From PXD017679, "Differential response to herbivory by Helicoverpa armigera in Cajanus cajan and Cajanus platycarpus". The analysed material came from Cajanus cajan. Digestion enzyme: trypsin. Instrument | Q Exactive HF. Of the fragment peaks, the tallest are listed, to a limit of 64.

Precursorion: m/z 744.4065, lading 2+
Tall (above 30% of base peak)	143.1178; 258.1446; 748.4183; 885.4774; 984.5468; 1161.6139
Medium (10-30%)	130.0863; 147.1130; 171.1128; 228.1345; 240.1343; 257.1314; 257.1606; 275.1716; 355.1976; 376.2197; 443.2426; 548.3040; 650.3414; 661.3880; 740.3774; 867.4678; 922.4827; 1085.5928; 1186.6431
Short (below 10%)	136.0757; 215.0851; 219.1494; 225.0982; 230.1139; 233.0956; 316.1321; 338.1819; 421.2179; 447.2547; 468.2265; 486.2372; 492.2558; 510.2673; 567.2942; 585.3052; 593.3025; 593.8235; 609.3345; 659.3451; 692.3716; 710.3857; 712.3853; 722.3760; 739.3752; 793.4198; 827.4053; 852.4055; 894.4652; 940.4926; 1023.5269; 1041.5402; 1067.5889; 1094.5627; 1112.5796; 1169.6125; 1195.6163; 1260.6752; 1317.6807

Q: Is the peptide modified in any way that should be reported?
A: No modification to report.

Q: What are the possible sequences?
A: GLMTTVHSITATQK 0.90

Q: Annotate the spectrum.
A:
147.1130	y1
275.1716	y2
376.2197	y3
447.2547	y4
548.3040	y5
661.3880	y6
748.4183	y7
885.4774	y8
443.2426	y8(2+)
984.5468	y9
1085.5928	y10
1186.6431	y11
593.8235	y11(2+)
1317.6807	y12
659.3451	y12(2+)
171.1128	b2
740.3774	b7
827.4053	b8
940.4926	b9
1041.5402	b10
1112.5796	b11
130.0863	y1-NH3
257.1606	y2-H2O
258.1446	y2-NH3
867.4678	y8-H2O
1067.5889	y10-H2O
1169.6125	y11-NH3
650.3414	y12-H2O(2+)
486.2372	b5-H2O
585.3052	b6-H2O
922.4827	b9-H2O
1023.5269	b10-H2O
1094.5627	b11-H2O
1195.6163	b12-H2O
143.1178	a2
712.3853	a7
215.0851	internal-MT-H2O
225.0982	internal-HS
230.1139	internal-TQ
233.0956	internal-MT
338.1819	internal-TVH

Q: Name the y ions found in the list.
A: y1, y2, y3, y4, y5, y6, y7, y8, y9, y10, y11 and y12.